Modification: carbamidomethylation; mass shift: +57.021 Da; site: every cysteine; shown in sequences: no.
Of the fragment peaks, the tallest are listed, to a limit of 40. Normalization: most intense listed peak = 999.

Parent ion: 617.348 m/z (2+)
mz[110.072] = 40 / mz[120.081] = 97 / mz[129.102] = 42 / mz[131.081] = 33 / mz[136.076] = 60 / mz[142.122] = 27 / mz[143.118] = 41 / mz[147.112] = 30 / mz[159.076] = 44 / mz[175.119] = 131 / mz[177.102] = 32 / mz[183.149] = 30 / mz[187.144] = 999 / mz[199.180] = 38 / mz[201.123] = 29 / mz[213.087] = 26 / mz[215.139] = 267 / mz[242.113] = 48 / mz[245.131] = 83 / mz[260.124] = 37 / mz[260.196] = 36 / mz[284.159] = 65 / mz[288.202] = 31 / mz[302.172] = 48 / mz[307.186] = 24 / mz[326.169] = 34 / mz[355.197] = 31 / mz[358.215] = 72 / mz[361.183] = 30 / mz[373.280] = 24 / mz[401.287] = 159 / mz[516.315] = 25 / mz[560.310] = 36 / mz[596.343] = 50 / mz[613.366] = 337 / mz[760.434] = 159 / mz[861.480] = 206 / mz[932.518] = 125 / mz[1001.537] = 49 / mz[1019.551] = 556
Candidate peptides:
1) TLSATFPDILR (confidence 99%)
Molecular formula: C56H92N14O17; Matched intensity: 85%; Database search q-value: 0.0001; Precursor neutral mass: 1232.681 Da; Residues the ladder does not order: T1-L2
Assignments:
120.081 imm F
131.081 internal SA-CO
159.076 internal SA
175.119 y1+
187.144 a2+
201.123 internal LS
213.087 internal PD
215.139 b2+
242.113 internal SAT-H2O
260.124 internal SAT
284.159 b3-H2O+
288.202 y2+
302.172 b3+
307.186 y5++
326.169 internal PDI
355.197 b4-H2O+
401.287 y3+
516.315 y4+
596.343 y5-NH3+
613.366 y5+
760.434 y6+
861.480 y7+
932.518 y8+
1001.537 y9-H2O+
1019.551 y9+

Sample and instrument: Peptides were generated by digestion with trypsin. Acquired on Q Exactive with HCD.